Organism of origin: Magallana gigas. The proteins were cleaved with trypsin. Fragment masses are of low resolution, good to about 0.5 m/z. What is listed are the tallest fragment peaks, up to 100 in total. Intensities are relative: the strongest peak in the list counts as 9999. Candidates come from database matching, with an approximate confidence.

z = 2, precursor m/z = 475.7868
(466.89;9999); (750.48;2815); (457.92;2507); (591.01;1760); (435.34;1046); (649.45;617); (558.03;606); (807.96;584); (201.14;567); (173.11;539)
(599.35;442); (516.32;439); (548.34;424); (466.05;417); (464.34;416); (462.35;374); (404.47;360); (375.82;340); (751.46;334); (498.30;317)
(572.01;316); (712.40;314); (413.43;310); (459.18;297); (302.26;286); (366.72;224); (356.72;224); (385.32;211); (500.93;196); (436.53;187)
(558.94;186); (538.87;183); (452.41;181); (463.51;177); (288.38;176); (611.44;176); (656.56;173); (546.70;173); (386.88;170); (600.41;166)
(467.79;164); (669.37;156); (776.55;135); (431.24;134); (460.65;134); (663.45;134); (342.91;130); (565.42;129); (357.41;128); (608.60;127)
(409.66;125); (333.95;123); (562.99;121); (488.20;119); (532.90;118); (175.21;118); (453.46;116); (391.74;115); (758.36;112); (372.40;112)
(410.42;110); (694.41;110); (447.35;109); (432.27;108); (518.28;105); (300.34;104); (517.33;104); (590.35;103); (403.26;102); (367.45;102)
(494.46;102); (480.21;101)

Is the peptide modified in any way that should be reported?
No modification to report.

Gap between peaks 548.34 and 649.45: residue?
The separation is 101.11, consistent with threonine (T) at residue mass 101.05.

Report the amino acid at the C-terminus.
The residue is arginine (R).

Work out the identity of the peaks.
| m/z | ion |
|---|---|
| 173.11 | a2 |
| 201.14 | b2 |
| 302.26 | b3 |
| 375.82 | y6++ |
| 385.32 | b4-H2O |
| 435.34 | y3 |
| 436.53 | y3 13C |
| 466.89 | precursor-H2O++ |
| 498.30 | b5-H2O |
| 516.32 | b5 |
| 517.33 | b5 13C |
| 548.34 | y4 |
| 649.45 | y5 |
| 750.48 | y6 |
| 751.46 | y6 13C |

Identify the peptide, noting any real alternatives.
SLTTLFLR (confidence 99%)

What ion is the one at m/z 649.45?
m/z 649.45 is y5: the last 5 residues (TLFLR), charge 1+.

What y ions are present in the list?
y3, y4, y5 and y6.

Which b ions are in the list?
b2, b3 and b5.